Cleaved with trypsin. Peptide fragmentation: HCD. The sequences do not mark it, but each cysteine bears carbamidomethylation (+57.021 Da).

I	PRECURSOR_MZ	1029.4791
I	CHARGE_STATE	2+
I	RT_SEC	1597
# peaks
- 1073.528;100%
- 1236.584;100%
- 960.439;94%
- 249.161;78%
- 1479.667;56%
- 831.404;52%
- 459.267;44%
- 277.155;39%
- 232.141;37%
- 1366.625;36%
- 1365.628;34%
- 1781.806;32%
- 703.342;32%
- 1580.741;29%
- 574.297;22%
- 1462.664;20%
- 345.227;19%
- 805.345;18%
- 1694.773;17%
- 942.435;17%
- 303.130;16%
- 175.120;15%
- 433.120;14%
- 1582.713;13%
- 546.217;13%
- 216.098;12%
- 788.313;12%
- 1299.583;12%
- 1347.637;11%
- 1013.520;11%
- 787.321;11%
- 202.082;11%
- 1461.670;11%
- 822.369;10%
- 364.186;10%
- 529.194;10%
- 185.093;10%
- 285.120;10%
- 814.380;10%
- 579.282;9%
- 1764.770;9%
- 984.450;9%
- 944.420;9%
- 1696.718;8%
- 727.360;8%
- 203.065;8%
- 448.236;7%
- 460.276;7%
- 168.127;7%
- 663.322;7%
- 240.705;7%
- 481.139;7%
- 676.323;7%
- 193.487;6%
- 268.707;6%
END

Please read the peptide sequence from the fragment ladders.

The neutral mass is 2056.944 Da for the 2+ precursor at m/z 1029.4791.

The y series goes from the C-terminus, and its starting value is water plus a proton (19.018):
y1 175.120: +156.102 = R
y2 232.141: +57.021 = G
y3 345.227: +113.086 = L/I
y4 459.267: +114.040 = N
y5 574.297: +115.030 = D
y6 703.342: +129.045 = E
y7 831.404: +128.062 = Q
y8 960.439: +129.035 = E
y9 1073.528: +113.089 = L/I
y10 1236.584: +163.056 = Y
y11 1365.628: +129.044 = E
y12 1479.667: +114.039 = N
y14 1694.773: +215.106 = tentatively N + T, or Q + S, order unknown
y15 1781.806: +87.033 = S
Gap from the last y ion to MH+: 276.14 = tentatively L/I + Y, order unknown

b series from the N-terminal end, starting value H+ (1.007):
b2 277.155: +276.148 = tentatively L/I + Y, order unknown
b3 364.186: +87.031 = S
b5 579.282: +215.096 = tentatively N + T, or Q + S, order unknown
b7 822.369: +243.087 = tentatively D + Q, or E + N, or G + W, order unknown

Together the steps give [276.148 Da]S[215.096 Da]NEYLEQEDNLGR, with each open stretch written as its mass. L = Leu or Ile.

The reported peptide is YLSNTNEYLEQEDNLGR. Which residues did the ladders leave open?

276.148: YL, 276.147 by calculation
215.096: NT, 215.091 by calculation
The peptide's calculated mass is 2056.934 Da.

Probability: 99%
Labelled peaks:
ion	m/z
y1	175.120
SN internal	202.082
NT internal	216.098
y2	232.141
a2	249.161
b2	277.155
SNT-H2O internal	285.120
SNT internal	303.130
y3	345.227
b3	364.186
y4	459.267
y5	574.297
b5	579.282
y6	703.342
b7-NH3	805.345
y7-NH3	814.380
b7	822.369
y7	831.404
y8-H2O	942.435
y8	960.439
y9	1073.528
y10	1236.584
y11-H2O	1347.637
y11	1365.628
y11 iso1	1366.625
y12-H2O	1461.670
y12-NH3	1462.664
y12	1479.667
y13	1580.741
y14	1694.773
b14-NH3	1696.718
y15-NH3	1764.770
y15	1781.806